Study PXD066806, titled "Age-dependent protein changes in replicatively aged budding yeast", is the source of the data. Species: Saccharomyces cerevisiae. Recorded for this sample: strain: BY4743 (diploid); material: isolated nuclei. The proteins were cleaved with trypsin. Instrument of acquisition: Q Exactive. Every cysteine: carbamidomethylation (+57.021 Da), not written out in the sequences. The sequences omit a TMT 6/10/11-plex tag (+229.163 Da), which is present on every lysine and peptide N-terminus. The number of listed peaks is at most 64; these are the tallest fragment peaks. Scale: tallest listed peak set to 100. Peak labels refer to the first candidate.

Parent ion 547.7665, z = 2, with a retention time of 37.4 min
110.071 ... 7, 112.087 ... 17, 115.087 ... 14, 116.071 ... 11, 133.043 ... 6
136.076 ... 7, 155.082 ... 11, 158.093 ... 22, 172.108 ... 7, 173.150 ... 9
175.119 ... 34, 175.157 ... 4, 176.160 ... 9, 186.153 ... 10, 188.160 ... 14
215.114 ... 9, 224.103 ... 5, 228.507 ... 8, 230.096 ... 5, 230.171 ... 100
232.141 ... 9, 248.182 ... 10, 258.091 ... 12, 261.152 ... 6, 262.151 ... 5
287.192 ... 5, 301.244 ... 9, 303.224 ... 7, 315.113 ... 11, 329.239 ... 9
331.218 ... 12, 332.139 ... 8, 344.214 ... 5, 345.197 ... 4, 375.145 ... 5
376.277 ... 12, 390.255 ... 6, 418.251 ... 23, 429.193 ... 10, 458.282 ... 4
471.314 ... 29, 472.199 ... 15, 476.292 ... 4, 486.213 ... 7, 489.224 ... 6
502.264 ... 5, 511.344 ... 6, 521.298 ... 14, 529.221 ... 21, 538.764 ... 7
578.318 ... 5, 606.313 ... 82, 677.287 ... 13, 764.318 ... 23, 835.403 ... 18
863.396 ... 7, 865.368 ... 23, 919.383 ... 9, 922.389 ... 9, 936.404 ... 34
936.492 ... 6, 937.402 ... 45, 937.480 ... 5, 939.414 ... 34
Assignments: 112.087 = Imm-R-NH3; 133.043 = Imm-C(cam); 158.093 = y1-NH3; 175.119 = y1; 215.114 = y2-NH3; 230.171 = tag ion; 232.141 = y2; 303.224 = a1; 315.113 = int GPC; 331.218 = b1; 375.145 = y3-NH3; 390.255 = a2; 418.251 = b2; 472.199 = y4-NH3; 489.224 = y4; 521.298 = a3; 529.221 = y5-NH3; 538.764 = parent-H2O²⁺; 578.318 = a4; 606.313 = b4; 677.287 = y6; 764.318 = y7; 835.403 = a6; 863.396 = b6
Sequence: TSMGPCGR
Match confidence: high, 95%
Elemental formula: C40[13C]4H76N13[15N]O14S2 | Theoretical neutral mass: 1093.5211 Da | Error: -2.5 ppm | Species: Saccharomyces cerevisiae | Neutral mass: 1093.518 Da | Order not fixed by the main ion series: M3-G4, P5-C6